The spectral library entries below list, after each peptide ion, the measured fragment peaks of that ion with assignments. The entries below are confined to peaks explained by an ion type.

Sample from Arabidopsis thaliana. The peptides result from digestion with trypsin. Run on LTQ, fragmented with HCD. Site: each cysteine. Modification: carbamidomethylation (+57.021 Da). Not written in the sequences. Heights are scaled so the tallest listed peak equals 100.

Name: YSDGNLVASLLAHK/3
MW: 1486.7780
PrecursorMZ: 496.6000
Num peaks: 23
110.071 8 imm. H
129.102 6 y1-H2O
130.086 5 y1-NH3
136.075 100 imm. Y
147.112 8 y1
173.128 6 int(SL-CO)
201.123 5 int(SL)
209.103 5 int(AH)
223.107 15 a2
251.102 6 b2
266.160 9 y2-H2O
284.171 18 y2
287.099 12 int(DGN)
355.206 8 y3
374.127 6 int(SDGN)
468.291 10 y4
537.197 7 b5
581.376 5 y5
633.254 5 b6-NH3
650.275 10 b6
668.407 14 y6
739.444 39 y7
838.510 13 y8
Posterior probability: 99%

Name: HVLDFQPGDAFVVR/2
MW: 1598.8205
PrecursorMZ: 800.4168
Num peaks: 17
101.071 7 imm. Q
110.071 50 imm. H
120.081 10 imm. F
175.119 14 y1
209.140 100 a2
237.134 91 b2
332.207 28 b3-H2O
350.217 9 b3
465.246 16 b4
591.361 23 y5
612.311 7 b5
740.372 13 b6
860.462 42 y8
988.522 9 y9
1135.590 16 y10
1250.616 14 y11
1363.702 40 y12
Posterior probability: 99%